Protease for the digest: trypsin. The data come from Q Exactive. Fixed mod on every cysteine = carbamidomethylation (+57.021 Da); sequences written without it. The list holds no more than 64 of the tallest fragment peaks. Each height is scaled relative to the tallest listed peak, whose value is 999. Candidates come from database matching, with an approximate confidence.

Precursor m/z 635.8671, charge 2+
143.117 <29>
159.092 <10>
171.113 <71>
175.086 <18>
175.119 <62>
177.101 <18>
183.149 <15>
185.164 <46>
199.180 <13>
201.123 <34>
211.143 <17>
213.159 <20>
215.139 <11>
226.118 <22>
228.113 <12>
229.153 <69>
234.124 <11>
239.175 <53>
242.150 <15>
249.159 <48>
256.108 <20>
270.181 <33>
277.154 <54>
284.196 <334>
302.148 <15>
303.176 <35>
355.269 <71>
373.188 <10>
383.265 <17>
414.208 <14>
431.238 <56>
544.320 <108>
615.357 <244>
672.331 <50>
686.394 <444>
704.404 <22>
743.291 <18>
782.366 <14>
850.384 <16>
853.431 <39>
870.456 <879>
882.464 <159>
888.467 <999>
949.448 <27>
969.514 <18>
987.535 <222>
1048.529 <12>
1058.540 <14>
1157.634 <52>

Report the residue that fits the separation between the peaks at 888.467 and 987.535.
Delta = 99.068; match: valine (V) (residue mass 99.068).

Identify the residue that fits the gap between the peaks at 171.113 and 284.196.
With a residue mass of 113.084, leucine or isoleucine (L/I) matches the gap of 113.083.

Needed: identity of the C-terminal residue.
Arginine (R).

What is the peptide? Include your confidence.
1. LGLVW[Oxidation]AALQGAR: high, 90%

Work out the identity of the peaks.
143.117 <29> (a2)
159.092 <10> (immonium W)
171.113 <71> (b2)
175.086 <18> (?)
175.119 <62> (y1)
177.101 <18> (?)
183.149 <15> (?)
185.164 <46> (int(LV-28))
199.180 <13> (?)
201.123 <34> (?)
211.143 <17> (?)
213.159 <20> (int(LV))
215.139 <11> (?)
226.118 <22> (?)
228.113 <12> (?)
229.153 <69> (?)
234.124 <11> (?)
239.175 <53> (?)
242.150 <15> (int(LQ))
249.159 <48> (?)
256.108 <20> (?)
270.181 <33> (int(GLV))
277.154 <54> (?)
284.196 <334> (b3)
302.148 <15> (int(VW[Oxidation]))
303.176 <35> (y3)
355.269 <71> (a4)
373.188 <10> (int(VW[Oxidation]A))
383.265 <17> (b4)
414.208 <14> (y4-17)
431.238 <56> (y4)
544.320 <108> (y5)
615.357 <244> (y6)
672.331 <50> (?)
686.394 <444> (y7)
704.404 <22> (?)
743.291 <18> (?)
782.366 <14> (?)
850.384 <16> (?)
853.431 <39> (?)
870.456 <879> (?)
882.464 <159> (?)
888.467 <999> (y8)
949.448 <27> (?)
969.514 <18> (?)
987.535 <222> (y9)
1048.529 <12> (?)
1058.540 <14> (?)
1157.634 <52> (y11)